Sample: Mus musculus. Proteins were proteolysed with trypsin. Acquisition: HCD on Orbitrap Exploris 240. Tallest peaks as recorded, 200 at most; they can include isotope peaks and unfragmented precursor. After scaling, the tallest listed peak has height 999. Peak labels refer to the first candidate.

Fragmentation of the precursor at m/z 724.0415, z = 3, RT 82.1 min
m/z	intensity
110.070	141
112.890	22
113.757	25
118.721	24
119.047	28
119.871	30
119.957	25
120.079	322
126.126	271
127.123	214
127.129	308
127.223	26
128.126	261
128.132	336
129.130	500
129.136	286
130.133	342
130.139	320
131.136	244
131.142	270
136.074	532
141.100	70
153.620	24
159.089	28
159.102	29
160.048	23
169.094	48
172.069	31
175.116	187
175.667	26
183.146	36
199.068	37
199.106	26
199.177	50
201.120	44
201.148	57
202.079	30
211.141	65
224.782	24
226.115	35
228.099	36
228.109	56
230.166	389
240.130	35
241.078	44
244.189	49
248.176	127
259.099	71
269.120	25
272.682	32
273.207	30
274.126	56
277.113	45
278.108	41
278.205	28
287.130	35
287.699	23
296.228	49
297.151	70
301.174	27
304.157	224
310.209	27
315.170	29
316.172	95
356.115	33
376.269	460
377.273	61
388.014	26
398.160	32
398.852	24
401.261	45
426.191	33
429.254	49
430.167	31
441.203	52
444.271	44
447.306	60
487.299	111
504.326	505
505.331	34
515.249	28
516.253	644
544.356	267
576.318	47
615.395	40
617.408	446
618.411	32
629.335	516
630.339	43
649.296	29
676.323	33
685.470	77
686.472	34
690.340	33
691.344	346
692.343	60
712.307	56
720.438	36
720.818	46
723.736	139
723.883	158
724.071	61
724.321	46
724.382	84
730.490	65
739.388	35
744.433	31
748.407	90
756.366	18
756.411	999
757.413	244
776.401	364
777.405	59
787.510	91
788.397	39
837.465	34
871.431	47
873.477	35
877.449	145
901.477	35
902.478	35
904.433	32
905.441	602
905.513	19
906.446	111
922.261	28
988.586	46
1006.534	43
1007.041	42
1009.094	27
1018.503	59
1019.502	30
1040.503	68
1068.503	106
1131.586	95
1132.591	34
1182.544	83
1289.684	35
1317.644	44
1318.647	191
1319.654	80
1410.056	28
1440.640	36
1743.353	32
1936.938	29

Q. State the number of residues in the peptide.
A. 15 amino acid residues.

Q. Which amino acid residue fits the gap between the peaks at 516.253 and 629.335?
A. The match is leucine or isoleucine (L/I): gap 113.082, residue mass 113.084.

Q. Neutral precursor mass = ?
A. Computed: 2169.103 Da. Method: (m/z − 1.00728) × 3.

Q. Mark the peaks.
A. [(376.269, "y1 +K(+229.16)"), (504.326, "y2 +Q"), (617.408, "y3 +L"), (730.490, "y4 +L"), (787.510, "y5 +G"), (988.586, "y7 +SN"), (516.253, "b3 +(+229.16)-GND"), (629.335, "b4 +I"), (776.401, "b5 +F"), (905.441, "b6 +E"), (1068.503, "b7 +Y"), (1182.544, "b8 +N"), (1440.640, "b11 +SNG"), (487.299, "y2-NH3"), (748.407, "a5"), (877.449, "a6"), (1040.503, "a7"), (172.069, "int. NG"), (202.079, "int. NS"), (259.099, "int. SNG"), (277.113, "int. FE"), (278.108, "int. YN"), (120.079, "imm F"), (136.074, "imm Y"), (230.166, "whole tag"), (126.126, "reporter ion"), (127.123, "reporter ion"), (127.129, "reporter ion"), (128.126, "reporter ion"), (128.132, "reporter ion"), (129.130, "reporter ion"), (129.136, "reporter ion"), (130.133, "reporter ion"), (130.139, "reporter ion"), (131.136, "reporter ion"), (131.142, "reporter ion"), (377.273, "y1 iso1"), (505.331, "y2 iso1"), (618.411, "y3 iso1"), (630.339, "b4 iso1"), (777.405, "b5 iso1"), (906.446, "b6 iso1")]

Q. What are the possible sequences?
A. (+229.16)-GNDIFEYNSNGLLQK(+229.16)
How sure: strong

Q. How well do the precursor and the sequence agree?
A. The error is -20.5 ppm, given a calculated m/z of 724.0563.

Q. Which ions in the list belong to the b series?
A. b3, b4, b5, b6, b7, b8 and b11.

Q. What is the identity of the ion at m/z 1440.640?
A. m/z 1440.640 represents b11, namely the first 11 residues (GNDIFEYNSNG), charge 1+.

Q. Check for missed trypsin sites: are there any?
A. No missed sites.